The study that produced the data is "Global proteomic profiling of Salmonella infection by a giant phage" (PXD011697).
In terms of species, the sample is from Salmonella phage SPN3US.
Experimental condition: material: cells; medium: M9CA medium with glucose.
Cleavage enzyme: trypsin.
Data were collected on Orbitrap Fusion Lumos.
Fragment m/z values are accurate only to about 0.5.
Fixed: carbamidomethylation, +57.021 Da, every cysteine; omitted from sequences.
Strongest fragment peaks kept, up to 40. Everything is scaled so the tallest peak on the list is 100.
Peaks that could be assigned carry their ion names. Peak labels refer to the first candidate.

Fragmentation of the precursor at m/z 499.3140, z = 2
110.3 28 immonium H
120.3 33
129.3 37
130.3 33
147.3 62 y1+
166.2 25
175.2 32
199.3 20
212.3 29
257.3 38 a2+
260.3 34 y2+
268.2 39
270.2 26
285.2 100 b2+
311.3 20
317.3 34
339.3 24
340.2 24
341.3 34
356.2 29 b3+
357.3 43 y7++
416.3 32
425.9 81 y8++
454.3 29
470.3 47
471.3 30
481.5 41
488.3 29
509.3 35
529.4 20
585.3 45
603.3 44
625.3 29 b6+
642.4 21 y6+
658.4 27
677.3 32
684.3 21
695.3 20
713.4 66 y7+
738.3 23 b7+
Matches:
1) FHAVVALLK	0.99
PTMs: none
Precursor mass error: +1.4 ppm
Share of listed intensity explained: 39%